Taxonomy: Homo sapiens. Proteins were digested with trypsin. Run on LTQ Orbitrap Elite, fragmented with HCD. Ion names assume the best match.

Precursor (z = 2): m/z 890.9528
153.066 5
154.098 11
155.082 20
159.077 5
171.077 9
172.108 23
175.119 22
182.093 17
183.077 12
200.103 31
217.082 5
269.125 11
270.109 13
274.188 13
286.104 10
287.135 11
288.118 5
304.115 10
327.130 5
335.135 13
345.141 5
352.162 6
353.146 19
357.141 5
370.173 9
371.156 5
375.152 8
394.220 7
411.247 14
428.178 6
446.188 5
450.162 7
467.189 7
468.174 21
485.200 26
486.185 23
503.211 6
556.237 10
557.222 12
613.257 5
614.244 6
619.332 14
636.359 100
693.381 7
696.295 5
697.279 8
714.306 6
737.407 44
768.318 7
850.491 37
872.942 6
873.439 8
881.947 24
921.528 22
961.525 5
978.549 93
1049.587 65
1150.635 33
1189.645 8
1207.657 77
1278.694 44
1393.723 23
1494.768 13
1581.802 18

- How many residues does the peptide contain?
  The peptide is 18 residues long.

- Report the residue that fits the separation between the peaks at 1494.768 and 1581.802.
  The difference is 87.034, which corresponds to serine (S), residue mass 87.032.

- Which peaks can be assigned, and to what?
  - y1+, 175.119
- y2+, 274.188
- y3+, 411.247
- y5+, 636.359
- y6+, 737.407
- y7+, 850.491
- y8+, 921.528
- y9+, 978.549
- y10+, 1049.587
- y11+, 1150.635
- y12+, 1207.657
- y13+, 1278.694
- y14+, 1393.723
- y15+, 1494.768
- y16+, 1581.802
- b2+, 200.103
- b3+, 287.135
- b5+, 503.211
- y3-NH3+, 394.220
- y5-NH3+, 619.332
- y9-NH3+, 961.525
- y12-H2O+, 1189.645
- b2-H2O+, 182.093
- b2-NH3+, 183.077
- b3-H2O+, 269.125
- b3-NH3+, 270.109
- b4-H2O+, 370.173
- b4-NH3+, 371.156
- b5-H2O+, 485.200
- b5-NH3+, 486.185
- b6-H2O+, 556.237
- b6-NH3+, 557.222
- b7-H2O+, 613.257
- b7-NH3+, 614.244
- b8-H2O+, 714.306
- a2+, 172.108
- p-H2O++, 881.947
- int AS, 159.077
- int TD, 217.082
- int STD-H2O, 286.104
- int TDA, 288.118
- int STD, 304.115
- int TDAG, 345.141
- int ASTD, 375.152

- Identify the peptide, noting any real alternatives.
  1. QASTDAGTAGALTPQHVR - 99%

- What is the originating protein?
  Transcriptional coactivator YAP1 (YAP1, P46937), residues 107 to 124.